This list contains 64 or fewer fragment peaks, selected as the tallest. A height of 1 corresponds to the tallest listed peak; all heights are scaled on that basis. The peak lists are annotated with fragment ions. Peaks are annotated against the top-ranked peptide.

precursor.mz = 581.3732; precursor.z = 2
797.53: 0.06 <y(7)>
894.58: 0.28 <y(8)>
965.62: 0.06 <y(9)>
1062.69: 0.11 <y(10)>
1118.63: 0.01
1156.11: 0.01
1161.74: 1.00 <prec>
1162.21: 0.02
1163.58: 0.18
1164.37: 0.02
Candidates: {"VPAPPTVLRVL": "90%"}
Modified residues: none; Formula: C55H96N14O13; Mass error: +3.2 ppm; Neutral mass: 1160.732 Da; Stretches of unproven order: P5-L11

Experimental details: Species of origin: Homo sapiens. Conditions of this sample: material: pancreatic islets; clinical group: non-diabetic donor; treatment: none (untreated); extract: HLA class I-bound peptides (W6/32 immunoprecipitation). Sample preparation did not include digestion with a protease. MS used: timsTOF SCP.